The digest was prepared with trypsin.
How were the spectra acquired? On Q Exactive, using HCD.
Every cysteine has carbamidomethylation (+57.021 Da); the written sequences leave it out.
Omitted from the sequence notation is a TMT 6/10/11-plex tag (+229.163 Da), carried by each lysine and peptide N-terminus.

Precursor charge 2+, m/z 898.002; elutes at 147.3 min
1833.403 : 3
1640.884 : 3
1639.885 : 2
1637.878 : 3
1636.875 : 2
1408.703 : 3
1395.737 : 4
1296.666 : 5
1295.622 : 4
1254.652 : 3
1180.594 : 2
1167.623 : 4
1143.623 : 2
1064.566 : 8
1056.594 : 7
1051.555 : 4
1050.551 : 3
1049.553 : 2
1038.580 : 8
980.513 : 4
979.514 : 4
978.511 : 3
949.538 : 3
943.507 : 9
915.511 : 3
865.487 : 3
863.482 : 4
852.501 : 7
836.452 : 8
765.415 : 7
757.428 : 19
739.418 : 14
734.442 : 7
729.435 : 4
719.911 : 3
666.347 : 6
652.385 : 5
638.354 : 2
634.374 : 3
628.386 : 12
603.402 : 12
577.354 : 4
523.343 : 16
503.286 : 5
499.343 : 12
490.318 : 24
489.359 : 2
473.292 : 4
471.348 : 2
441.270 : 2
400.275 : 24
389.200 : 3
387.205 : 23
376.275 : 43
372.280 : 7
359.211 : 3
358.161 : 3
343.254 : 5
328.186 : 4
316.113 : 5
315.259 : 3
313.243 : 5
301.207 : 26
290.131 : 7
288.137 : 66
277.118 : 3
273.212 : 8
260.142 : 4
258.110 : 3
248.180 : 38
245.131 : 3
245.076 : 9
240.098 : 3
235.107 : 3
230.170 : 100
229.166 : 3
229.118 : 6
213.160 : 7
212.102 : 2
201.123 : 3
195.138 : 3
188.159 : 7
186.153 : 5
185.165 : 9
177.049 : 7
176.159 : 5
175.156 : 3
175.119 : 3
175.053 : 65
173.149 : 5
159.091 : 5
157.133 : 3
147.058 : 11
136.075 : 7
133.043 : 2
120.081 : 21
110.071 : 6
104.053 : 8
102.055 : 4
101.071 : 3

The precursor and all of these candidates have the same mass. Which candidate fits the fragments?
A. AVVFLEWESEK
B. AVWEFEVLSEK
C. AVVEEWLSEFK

Option: C; peptide: AVVEEWLSEFK.

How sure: firm
Peaks accounted for: 230.170 = tag ion, 376.275 = y1, 301.207 = b1, 400.275 = b2, 387.205 = int(WLS), 120.081 = immonium F, 757.428 = b5, 523.343 = y2, 739.418 = y4, 628.386 = b4, 499.343 = b3, 943.507 = b6, 273.212 = a1, 1038.580 = y6, 372.280 = a2, 1056.594 = b7, 852.501 = y5, 159.091 = immonium W, 652.385 = y3, 1296.666 = y8, 1395.737 = y9, 1167.623 = y7, 729.435 = a5, 102.055 = immonium E, 328.186 = int(VVE), 915.511 = a6, 358.161 = int(VEE), 634.374 = y3-H2O, 1254.652 = b9-H2O, 1143.623 = b8, 471.348 = a3